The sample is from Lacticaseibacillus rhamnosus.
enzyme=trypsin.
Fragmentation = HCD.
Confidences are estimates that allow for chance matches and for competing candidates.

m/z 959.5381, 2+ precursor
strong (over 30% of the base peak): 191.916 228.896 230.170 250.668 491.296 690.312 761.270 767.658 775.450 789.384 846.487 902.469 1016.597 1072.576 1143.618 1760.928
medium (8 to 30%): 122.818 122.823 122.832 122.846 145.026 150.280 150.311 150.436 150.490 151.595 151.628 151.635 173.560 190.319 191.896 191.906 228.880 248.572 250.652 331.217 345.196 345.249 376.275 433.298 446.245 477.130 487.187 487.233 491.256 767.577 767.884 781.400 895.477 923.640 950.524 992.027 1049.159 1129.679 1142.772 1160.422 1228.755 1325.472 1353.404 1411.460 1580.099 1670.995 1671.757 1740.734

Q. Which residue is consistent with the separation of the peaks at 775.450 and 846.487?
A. It works out to 71.037, which fits alanine (A) (residue mass 71.037).

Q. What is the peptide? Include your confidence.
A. [TMT6plex]-TDEDVIGLAPTGSGK[TMT6plex] (confidence 90%)

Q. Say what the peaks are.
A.
376.275,y1
433.298,y2
775.450,y6
846.487,y7
1016.597,y9
1129.679,y10
1228.755,y11
331.217,b1
446.245,b2
690.312,b4
789.384,b5
902.469,b6
1072.576,b8
1143.618,b9
950.524,precursor-H2O(2+)
230.170,intact tag

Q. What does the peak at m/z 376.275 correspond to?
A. m/z 376.275 is due to y1, that is, the last residue (K), charge 1+.